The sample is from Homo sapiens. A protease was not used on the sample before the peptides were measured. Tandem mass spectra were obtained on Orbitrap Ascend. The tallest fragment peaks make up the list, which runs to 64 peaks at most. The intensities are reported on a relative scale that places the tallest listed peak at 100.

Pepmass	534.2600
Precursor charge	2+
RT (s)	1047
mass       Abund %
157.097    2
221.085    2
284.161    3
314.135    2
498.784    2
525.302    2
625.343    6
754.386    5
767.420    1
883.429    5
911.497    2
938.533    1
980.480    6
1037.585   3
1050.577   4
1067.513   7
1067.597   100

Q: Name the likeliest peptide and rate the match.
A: SPEEGQRPPA
Confidence: very likely

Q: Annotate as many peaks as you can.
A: 157.097 a2, 284.161 y3, 314.135 b3, 625.343 y6, 754.386 y7, 883.429 y8, 980.480 y9, 1067.513 parent

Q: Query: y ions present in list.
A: y3, y6, y7, y8 and y9.

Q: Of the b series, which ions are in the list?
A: b3.

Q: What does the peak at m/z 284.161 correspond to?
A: For m/z 284.161, the assignment is y3: the last 3 residues (PPA), charge 1+.